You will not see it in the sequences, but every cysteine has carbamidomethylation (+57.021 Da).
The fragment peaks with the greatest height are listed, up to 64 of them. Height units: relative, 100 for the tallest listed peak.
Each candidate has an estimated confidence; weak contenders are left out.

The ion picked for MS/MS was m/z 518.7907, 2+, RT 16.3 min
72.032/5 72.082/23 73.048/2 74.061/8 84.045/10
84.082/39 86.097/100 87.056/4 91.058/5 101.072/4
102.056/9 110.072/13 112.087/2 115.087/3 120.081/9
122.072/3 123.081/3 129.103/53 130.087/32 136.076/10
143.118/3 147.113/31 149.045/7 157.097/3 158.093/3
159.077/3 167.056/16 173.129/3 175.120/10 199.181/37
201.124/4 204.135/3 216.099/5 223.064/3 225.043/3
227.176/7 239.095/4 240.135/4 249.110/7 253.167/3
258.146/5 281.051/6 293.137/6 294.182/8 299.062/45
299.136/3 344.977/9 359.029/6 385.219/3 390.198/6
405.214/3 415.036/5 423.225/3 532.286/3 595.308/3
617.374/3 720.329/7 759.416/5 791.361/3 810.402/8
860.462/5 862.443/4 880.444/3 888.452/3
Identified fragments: y1+ 147.11, y2+ 294.18, y3+ 423.23, y5+ 595.31, y7+ 810.40, b2+ 227.18, y1-H2O+ 129.10, y1-NH3+ 130.09, y3-H2O+ 405.21, a2+ 199.18, immonium T 74.06, immonium E-H2O 84.05, immonium K-NH3 84.08, immonium L/I 86.10, immonium N 87.06, immonium E 102.06, immonium F 120.08
Call: LITNTAEFK
Conf.: 99%
Could also be: none
Molecular formula: C47H77N11O15
Theoretical neutral mass: 1035.5601 Da
Precursor mass error: +6.5 ppm
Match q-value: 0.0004
Protein: Peptidase M48 domain-containing protein (NITMOv2_1069, A0A0K2G986)
Measured neutral mass: 1035.567 Da

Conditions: The sample was obtained from Nitrospira moscoviensis. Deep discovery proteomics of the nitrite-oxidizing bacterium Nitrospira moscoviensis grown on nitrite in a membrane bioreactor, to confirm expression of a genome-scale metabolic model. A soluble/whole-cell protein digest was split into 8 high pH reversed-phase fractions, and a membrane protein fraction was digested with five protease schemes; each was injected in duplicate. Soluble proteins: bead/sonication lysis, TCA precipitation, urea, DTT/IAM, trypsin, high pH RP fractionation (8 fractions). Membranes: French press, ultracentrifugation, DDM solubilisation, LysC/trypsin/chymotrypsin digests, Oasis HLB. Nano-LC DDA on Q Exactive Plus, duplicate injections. Sample conditions: strain: M-1; genome: NZ_CP011801.1; material: cells; medium: NOB mineral salts medium with nitrite; setting: membrane bioreactor, steady state; extract: membrane protein fraction (DDM solubilised). The digesting enzyme was trypsin.